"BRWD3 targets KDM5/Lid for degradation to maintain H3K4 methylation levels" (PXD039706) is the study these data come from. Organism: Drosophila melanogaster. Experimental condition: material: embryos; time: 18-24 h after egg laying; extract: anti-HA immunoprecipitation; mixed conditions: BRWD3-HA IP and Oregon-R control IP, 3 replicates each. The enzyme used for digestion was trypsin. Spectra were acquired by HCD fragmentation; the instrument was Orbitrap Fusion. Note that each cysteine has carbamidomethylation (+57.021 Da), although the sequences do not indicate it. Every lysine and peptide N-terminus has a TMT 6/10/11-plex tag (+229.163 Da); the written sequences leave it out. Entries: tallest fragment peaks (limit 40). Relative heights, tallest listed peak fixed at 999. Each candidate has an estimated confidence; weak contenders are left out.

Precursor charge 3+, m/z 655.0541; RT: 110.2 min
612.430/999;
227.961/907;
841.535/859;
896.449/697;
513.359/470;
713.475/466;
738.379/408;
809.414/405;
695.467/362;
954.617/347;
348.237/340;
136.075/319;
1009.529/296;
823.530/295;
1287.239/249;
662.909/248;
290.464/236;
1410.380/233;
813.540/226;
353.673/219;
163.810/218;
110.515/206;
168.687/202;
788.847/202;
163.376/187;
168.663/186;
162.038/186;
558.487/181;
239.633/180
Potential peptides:
#1 LGLVTQLLSATGELYR - 99%
Modifications: only the fixed ones
Formula: C86[13C]4H152N21[15N]O26
Calculated monoisotopic mass: 1962.1353 Da
Share of listed intensity explained: 60%
Bond coverage: 8 of 15
Source protein: LD23158p (Dmel\CG2247, Q9VYW5)
Species: Drosophila melanogaster
Measured neutral mass: 1962.140 Da
Residues the ladder does not order: L1-L3, T11-R16
Matched peaks:
| m/z | ion |
|---|---|
| 136.075 | immonium Y |
| 513.359 | b3 |
| 612.430 | b4 |
| 695.467 | b5-H2O |
| 713.475 | b5 |
| 738.379 | y6 |
| 809.414 | y7 |
| 813.540 | a6 |
| 823.530 | b6-H2O |
| 841.535 | b6 |
| 896.449 | y8 |
| 954.617 | b7 |
| 1009.529 | y9 |